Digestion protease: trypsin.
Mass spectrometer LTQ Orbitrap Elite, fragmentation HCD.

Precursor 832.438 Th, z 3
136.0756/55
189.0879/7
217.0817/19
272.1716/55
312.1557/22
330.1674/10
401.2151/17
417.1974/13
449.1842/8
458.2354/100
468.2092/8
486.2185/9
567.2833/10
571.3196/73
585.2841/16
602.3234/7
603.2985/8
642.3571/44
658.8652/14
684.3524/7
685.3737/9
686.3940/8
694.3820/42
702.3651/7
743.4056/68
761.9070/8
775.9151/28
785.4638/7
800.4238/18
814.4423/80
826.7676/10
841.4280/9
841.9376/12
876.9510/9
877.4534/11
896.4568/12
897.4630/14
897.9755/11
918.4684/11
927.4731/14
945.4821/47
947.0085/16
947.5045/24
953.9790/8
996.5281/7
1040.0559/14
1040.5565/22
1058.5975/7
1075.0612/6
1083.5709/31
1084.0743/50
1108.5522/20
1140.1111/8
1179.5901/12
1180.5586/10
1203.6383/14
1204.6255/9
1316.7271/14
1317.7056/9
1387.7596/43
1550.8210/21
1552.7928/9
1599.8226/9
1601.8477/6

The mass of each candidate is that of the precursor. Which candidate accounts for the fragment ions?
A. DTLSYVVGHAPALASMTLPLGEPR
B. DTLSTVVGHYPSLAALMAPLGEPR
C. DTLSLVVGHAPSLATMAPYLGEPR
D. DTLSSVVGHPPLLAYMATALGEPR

D

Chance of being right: 0.99
Peak annotations:
136.0756	imm Y
189.0879	a2+
217.0817	b2+
272.1716	y2+
312.1557	b3-H2O+
330.1674	b3+
401.2151	y3+
417.1974	b4+
458.2354	y4+
486.2185	b5-H2O+
571.3196	y5+
585.2841	b6-H2O+
602.3234	b12++
603.2985	b6+
642.3571	y6+
658.8652	b13++
684.3524	b7-H2O+
685.3737	b14-H2O++
694.3820	b14++
702.3651	b7+
743.4056	y7+
775.9151	b15++
800.4238	y15++
814.4423	y8+
826.7676	precursor-NH3+++
841.4280	b16++
876.9510	b17++
877.4534	b17++ isotope
896.4568	b9+
897.4630	y17++
918.4684	b18-H2O++
927.4731	b18++
945.4821	y9+
947.0085	y18++
947.5045	y18++ isotope
953.9790	b19-H2O++
1040.0559	y20++
1040.5565	y20++ isotope
1075.0612	y21-NH3++
1083.5709	y21++
1084.0743	y21++ isotope
1108.5522	y10+
1140.1111	y22++
1179.5901	y11+
1203.6383	b12+
1316.7271	b13+
1387.7596	b14+
1550.8210	b15+